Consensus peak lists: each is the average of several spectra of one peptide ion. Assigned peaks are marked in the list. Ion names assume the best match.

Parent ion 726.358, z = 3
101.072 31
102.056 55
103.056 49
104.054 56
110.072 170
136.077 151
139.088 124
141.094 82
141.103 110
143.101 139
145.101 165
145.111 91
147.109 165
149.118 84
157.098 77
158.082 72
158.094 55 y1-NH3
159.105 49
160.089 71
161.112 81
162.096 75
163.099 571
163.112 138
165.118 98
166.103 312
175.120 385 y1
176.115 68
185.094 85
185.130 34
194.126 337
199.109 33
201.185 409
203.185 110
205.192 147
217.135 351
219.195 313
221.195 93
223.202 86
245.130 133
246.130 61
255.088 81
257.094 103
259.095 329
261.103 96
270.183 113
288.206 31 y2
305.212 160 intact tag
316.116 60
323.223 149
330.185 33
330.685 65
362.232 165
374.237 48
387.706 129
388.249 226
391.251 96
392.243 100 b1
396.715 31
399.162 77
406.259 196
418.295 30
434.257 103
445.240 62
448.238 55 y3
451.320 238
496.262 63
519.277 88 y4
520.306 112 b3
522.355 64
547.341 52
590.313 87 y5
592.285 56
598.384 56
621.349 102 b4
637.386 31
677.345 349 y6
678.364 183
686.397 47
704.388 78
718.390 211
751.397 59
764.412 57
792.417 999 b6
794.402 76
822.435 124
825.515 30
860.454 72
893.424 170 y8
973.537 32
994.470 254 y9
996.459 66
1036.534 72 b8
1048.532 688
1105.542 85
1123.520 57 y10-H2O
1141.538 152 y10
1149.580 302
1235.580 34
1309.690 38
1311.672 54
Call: [iTRAQ8plex]-SAGTGNPFFTTDSAAC[Carbamidomethyl]LR - near certain
Formula: C86[13C]7H145N26[15N]O31S; Matched intensity: 24%; Bond coverage: 13 of 17; Protein's organism: Escherichia coli

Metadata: In terms of species, the sample is from Escherichia coli. Precursor fragmentation: HCD.